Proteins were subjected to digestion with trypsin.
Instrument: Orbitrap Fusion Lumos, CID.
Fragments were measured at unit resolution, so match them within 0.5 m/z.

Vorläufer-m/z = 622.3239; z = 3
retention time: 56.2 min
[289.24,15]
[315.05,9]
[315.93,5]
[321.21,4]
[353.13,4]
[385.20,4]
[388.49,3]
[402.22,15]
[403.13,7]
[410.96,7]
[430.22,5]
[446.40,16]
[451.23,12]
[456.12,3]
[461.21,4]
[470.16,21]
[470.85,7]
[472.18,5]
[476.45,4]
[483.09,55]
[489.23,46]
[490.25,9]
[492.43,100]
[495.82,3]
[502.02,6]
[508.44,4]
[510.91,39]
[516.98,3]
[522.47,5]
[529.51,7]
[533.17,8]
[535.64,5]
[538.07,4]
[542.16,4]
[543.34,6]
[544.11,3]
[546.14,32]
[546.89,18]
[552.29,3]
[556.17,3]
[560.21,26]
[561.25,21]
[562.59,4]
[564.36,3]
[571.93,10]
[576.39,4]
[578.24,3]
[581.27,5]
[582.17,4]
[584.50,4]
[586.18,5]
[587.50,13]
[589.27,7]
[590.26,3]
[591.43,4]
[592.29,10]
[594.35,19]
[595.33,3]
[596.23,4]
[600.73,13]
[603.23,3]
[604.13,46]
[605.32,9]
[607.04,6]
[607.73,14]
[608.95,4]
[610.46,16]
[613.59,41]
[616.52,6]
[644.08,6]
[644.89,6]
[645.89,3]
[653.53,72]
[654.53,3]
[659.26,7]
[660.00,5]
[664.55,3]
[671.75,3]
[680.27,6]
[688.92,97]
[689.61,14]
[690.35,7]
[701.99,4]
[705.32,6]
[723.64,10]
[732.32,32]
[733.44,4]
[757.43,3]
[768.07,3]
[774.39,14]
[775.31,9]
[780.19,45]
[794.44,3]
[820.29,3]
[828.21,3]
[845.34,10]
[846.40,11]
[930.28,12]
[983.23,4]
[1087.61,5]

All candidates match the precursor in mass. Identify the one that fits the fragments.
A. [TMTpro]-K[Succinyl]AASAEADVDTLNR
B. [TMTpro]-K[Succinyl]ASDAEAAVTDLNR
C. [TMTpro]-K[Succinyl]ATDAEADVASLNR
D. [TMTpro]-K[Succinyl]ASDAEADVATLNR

(C)

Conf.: 90%
Assignments: y2 (289.24), y3-NH3 (385.20), y3 (402.22), b5^2 (446.40), y4-NH3 (472.18), y4 (489.23), y4 iso1 (490.25), b6^2 (510.91), b1 (533.17), b7^2 (546.14), y5 (560.21), y11-H2O^2 (571.93), a2 (576.39), b8^2 (604.13), b9^2 (653.53), y6 (659.26), b10^2 (688.92), b3 (705.32), b11^2 (732.32), y7 (774.39), y7 iso1 (775.31), y8 (845.34), b13^2 (846.40)